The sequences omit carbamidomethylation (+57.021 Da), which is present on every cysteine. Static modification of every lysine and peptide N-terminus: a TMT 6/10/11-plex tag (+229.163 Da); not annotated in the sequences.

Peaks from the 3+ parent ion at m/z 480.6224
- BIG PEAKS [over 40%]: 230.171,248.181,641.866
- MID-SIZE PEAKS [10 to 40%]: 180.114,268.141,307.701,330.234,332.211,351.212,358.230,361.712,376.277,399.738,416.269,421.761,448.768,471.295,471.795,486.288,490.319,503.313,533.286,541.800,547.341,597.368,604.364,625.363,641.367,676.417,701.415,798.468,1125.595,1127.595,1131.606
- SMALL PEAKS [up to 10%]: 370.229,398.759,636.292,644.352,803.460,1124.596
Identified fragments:
376.28	y1
490.32	y2
547.34	y3
604.36	y4
701.42	y5
351.21	y5 2+
798.47	y6
399.74	y6 2+
358.23	b1
486.29	b2
370.23	b4 2+
625.36	b3-NH3
361.71	b4-NH3 2+
330.23	a1
230.17	tag ion
Peptide call: QQRPPGGNK
Assignment confidence: 99%
Molecular formula: C56[13C]8H108N18[15N]2O17; Precursor error: +3.0 ppm; Bonds covered: 8 of 8; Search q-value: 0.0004; Source protein: CBP80/20-dependent translation initiation factor (Ctif, Q6PEE2); Position in protein: 197-205; Protein's organism: Mus musculus; Precursor neutral mass: 1438.845 Da

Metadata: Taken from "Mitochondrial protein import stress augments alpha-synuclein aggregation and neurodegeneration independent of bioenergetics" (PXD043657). Source species: Mus musculus. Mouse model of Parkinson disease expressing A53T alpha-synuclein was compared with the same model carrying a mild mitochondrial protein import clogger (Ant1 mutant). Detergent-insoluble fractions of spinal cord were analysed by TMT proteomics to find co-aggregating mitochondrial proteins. Conditions of this sample: material: spinal cord, Triton X-100 insoluble fraction; extract: 0.5% Triton X-100 insoluble fraction. Peptides were generated by digestion with trypsin. The mass spectrometer used for acquisition was Orbitrap Fusion Lumos.